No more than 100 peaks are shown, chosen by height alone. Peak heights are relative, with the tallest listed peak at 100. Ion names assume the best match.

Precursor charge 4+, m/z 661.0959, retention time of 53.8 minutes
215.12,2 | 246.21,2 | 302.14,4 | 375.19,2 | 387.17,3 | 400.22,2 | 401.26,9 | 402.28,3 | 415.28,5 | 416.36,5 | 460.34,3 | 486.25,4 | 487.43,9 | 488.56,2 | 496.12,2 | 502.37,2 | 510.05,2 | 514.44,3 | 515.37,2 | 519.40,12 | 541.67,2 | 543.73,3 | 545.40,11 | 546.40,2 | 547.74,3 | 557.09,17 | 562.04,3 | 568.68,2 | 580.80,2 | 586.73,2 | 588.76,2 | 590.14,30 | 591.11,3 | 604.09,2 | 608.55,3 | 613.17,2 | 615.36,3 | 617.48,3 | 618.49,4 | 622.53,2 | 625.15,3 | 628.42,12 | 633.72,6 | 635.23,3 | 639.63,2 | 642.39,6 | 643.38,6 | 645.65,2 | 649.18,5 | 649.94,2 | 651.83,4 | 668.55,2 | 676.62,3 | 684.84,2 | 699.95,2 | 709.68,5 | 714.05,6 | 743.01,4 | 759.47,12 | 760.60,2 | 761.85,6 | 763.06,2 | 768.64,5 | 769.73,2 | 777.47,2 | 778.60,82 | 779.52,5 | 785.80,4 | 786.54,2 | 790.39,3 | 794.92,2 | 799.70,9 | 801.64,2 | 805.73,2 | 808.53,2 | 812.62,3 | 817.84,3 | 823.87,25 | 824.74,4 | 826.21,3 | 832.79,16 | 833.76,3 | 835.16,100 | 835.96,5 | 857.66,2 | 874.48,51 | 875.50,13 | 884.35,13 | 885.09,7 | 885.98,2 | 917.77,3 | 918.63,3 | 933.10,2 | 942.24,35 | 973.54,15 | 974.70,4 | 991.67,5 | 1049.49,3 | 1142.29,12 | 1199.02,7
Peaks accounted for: nothing assigned
Plausible peptides: no reliable match

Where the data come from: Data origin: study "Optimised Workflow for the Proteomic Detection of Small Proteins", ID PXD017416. The sample derives from Bacillus subtilis subsp. subtilis str. 168. Conditions of this sample: strain: 168 trp+; material: cells (intracellular proteins); extract: Lys-C digest; method: LTQ Orbitrap Elite, CID. Dissociation method: CID. Fragments were measured at unit resolution, so match them within 0.5 m/z.